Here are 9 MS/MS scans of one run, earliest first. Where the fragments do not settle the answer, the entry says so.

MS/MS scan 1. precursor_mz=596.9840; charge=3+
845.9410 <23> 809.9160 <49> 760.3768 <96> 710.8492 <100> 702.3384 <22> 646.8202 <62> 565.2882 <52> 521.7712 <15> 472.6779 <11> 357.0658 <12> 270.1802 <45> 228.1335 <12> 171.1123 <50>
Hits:
* VAVVQYSGTGQQRPE(me)R (confidence 30%)
* VAVVQYSGTGQQR(me)PER (confidence 5%)
* something unlisted (confidence 65%)
Same sequence; the site is what is uncertain.
Peak annotations for the first candidate: y12^2 (710.8492), y13^2 (760.3768), y11^2 (646.8202), y10^2 (565.2882), b2 (171.1123), y14^2 (809.9160), b3 (270.1802), y12-NH3^2 (702.3384), y9^2 (521.7712), VQ internal (228.1335)

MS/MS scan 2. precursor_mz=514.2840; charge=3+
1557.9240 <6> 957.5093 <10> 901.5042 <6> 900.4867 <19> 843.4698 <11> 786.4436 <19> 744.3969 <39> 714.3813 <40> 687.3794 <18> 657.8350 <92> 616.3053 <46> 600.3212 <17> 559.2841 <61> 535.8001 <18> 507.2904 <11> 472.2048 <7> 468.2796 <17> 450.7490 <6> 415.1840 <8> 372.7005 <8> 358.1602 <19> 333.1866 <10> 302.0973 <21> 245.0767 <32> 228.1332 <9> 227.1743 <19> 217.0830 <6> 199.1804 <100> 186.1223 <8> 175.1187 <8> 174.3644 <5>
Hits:
* IIDE(cam)LNVKPEGTR (confidence 55%)
* IIDELNVKPE(cam)GTR (confidence 15%)
* something unlisted (confidence 30%)
Same sequence; the site is what is uncertain.
Peak annotations for the first candidate: a2 (199.1804), y11^2 (657.8350), y5 (559.2841), y12^2 (714.3813), DE(cam) internal (302.0973), y8 (900.4867), b2 (227.1743), y7 (786.4436), y6 (687.3794), y10^2 (600.3212), y9^2 (507.2904), y3 (333.1866), LN internal (228.1332), IDE(cam) internal (415.1840), y1 (175.1187), y8^2 (450.7490)

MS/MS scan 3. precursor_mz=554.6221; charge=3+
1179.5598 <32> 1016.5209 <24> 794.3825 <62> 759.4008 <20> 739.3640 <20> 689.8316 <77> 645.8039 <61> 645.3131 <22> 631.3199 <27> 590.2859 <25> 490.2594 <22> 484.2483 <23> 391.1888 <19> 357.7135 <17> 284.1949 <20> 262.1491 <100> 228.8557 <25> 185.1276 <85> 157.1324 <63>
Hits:
* IAVAQYSD(-h2o)DVKVESR (confidence 40%)
* IAVAQYSDD(-h2o)VKVESR (confidence 40%)
* IAVAQYS(-h2o)DDVKVESR (confidence 10%)
Same sequence; the site is what is uncertain.
Peak annotations for the first candidate: y2 (262.1491), b2 (185.1276), y12^2 (689.8316), a2 (157.1324), y11-NH3^2 (645.8039), y10 (1179.5598), y10^2 (590.2859), y4 (490.2594), y11-H2O^2 (645.3131), y13^2 (739.3640), b3 (284.1949), y3 (391.1888)

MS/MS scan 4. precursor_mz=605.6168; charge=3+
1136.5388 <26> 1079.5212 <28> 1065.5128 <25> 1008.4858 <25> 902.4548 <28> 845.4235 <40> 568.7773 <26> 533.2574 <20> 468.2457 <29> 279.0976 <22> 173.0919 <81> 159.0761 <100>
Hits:
* TAEYDVAYGESH(cam)LFR (confidence 20%)
* TAEYDVAYGE(cam)SHLFR (confidence 15%)
* something unlisted (confidence 65%)
Same sequence; the site is what is uncertain.
Peak annotations for the first candidate: b2 (173.0919), y6 (845.4235), y7 (902.4548), y9^2 (568.7773), y9 (1136.5388), y8 (1065.5128), YD internal (279.0976), y8^2 (533.2574)

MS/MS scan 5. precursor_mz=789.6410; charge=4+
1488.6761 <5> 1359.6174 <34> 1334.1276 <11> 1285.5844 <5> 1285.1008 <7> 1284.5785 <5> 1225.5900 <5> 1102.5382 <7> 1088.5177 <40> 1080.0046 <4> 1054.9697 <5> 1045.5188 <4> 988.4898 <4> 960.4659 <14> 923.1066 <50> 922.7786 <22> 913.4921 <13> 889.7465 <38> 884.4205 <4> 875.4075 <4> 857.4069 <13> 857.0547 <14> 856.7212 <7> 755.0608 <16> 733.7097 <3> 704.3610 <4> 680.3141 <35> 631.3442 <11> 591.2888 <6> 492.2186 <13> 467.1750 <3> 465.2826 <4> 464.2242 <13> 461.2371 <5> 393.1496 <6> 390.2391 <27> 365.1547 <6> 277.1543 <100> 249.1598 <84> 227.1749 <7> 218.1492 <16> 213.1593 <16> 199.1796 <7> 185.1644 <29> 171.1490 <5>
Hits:
* YLIVVTD(-h2o)GHPLEGYKEPC(cam)GGLEDAVNEAK (confidence 45%)
* YLIVVT(-h2o)DGHPLEGYKEPC(cam)GGLEDAVNEAK (confidence 40%)
* something unlisted (confidence 15%)
Same sequence; the site is what is uncertain.
Peak annotations for the first candidate: b2 (277.1543), a2 (249.1598), y26^3 13C (923.1066), y20^2 (1088.5177), y25^3 (889.7465), y13^2 (680.3141), y13 (1359.6174), IV-CO internal (185.1644), b3 (390.2391), y26^3 (922.7786), IV internal (213.1593), y2 (218.1492), y24^3 13C (857.0547), y27^3 (960.4659), y8-H2O (857.4069), y6 (631.3442), y25^2 (1334.1276), y24^3 (856.7212), LI-CO internal (199.1796), LI internal (227.1749), y11 (1102.5382), TD(-h2o)GH internal (393.1496), y4 (461.2371), y14 (1488.6761), y24^2 (1284.5785), y10 (1045.5188), y8 (875.4075), y20-NH3^2 (1080.0046), b19^3 (704.3610), y9 (988.4898)

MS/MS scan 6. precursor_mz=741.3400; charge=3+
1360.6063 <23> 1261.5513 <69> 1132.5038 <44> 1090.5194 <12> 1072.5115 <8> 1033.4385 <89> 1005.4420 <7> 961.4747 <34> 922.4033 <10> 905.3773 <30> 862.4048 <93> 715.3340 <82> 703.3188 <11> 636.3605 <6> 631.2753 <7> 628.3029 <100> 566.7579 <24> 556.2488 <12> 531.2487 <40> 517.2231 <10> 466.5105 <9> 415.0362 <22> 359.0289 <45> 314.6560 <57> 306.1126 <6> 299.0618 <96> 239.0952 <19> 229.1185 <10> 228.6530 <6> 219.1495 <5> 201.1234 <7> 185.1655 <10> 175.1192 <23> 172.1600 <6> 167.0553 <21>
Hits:
* (fo)-YGGLHFSDQVEVFSPPGSDR (confidence 60%)
* something unlisted (confidence 40%)
Peak annotations: y6 (628.3029), y8 (862.4048), b9 (1033.4385), y7 (715.3340), b11 (1261.5513), y6^2 (314.6560), b10 (1132.5038), y5 (531.2487), y9 (961.4747), b8 (905.3773), b10^2 (566.7579), b12 (1360.6063), y1 (175.1192), b5 (556.2488), y10 (1090.5194), b6 (703.3188), b9^2 (517.2231), VE internal (229.1185), y10-H2O (1072.5115), b11^2 (631.2753), VE-CO internal (201.1234), a9 (1005.4420), b3 (306.1126)

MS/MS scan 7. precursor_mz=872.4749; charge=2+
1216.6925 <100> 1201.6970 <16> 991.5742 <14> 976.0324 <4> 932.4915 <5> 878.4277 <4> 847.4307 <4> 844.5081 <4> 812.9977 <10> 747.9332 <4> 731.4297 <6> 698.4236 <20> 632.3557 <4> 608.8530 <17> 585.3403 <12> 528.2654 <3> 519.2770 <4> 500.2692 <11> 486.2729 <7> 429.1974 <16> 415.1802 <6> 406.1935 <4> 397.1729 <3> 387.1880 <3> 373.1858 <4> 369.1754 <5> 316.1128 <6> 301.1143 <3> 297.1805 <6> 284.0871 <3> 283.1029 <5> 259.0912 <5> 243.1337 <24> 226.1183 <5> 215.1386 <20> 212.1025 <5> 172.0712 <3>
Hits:
* IEEGVPQFLVLISS(fo)GK (confidence 45%)
* IEEGVPQFLVLIS(fo)SGK (confidence 45%)
Same sequence; the site is what is uncertain.
Peak annotations for the first candidate: y11 (1216.6925), b2 (243.1337), a2 (215.1386), PQFLVL internal (698.4236), y11^2 (608.8530), b4 (429.1974), y9 (991.5742), PQFLV internal (585.3403), a5 (500.2692), PQFL internal (486.2729), y7 (731.4297), EEG internal (316.1128), EEGV internal (415.1802), PQ internal (226.1183), EE internal (259.0912), y6 (632.3557), y4 (406.1935), PQF internal (373.1858), y5 (519.2770), y8 (844.5081), b5 (528.2654)

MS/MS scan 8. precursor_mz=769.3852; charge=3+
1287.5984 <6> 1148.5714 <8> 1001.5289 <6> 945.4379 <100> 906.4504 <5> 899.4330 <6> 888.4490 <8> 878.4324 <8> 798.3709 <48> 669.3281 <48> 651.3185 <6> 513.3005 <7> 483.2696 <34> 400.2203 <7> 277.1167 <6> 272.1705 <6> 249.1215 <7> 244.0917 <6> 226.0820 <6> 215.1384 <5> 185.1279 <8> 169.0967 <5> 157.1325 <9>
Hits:
* ALGSAIEYTIENVFES(fo)APNPR (confidence 90%)
Peak annotations: y8 (945.4379), y7 (798.3709), y6 (669.3281), y4 (483.2696), a2 (157.1325), b9-H2O (888.4490), b2 (185.1279), b11 (1148.5714), b5 (400.2203), FE-CO internal (249.1215), b6 (513.3005), y6-H2O (651.3185), FE internal (277.1167), y2 (272.1705), b10-H2O (1001.5289), EN-H2O internal (226.0820), EN internal (244.0917), y11 (1287.5984), AP internal (169.0967), b9 (906.4504), TI internal (215.1384)

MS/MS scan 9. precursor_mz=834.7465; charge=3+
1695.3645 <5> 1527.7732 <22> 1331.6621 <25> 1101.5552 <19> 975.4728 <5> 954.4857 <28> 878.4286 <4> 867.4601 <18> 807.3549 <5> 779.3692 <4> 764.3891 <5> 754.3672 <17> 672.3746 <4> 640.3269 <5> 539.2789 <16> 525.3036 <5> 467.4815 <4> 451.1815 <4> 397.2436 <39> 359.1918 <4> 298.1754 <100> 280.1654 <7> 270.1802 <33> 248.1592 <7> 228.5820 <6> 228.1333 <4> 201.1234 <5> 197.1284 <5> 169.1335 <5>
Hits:
* (fo)-VGLVQFSDTPVTEFSLNTYQTK (confidence 90%)
Peak annotations: b3 (298.1754), b4 (397.2436), a3 (270.1802), y8 (954.4857), y11 (1331.6621), y13 (1527.7732), y9 (1101.5552), y7 (867.4601), y6 (754.3672), y4 (539.2789), b3-H2O (280.1654), y2 (248.1592), PV-CO internal (169.1335), VT internal (201.1234), PV internal (197.1284), b9 (975.4728), b5 (525.3036), y13^2 (764.3891), y5 (640.3269), b6 (672.3746), VQ internal (228.1333), y3-NH3 (359.1918), FSDT internal (451.1815)

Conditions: The sample is from Homo sapiens. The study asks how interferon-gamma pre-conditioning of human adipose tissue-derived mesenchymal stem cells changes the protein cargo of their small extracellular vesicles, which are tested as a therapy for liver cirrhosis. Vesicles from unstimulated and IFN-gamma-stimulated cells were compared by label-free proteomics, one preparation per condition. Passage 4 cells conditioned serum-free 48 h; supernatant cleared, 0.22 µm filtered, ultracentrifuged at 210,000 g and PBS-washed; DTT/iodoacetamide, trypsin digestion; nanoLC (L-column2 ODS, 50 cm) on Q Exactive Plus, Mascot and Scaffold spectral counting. Sample conditions: strain: adipose tissue-derived mesenchymal stem cells (passage 4); material: small extracellular vesicles from culture supernatant; treatment: none (control); medium: serum-free advanced DMEM with GlutaMAX; time: 48 h conditioning; extract: ultracentrifugation-enriched small extracellular vesicles, tryptic digest. The proteins underwent trypsin digestion.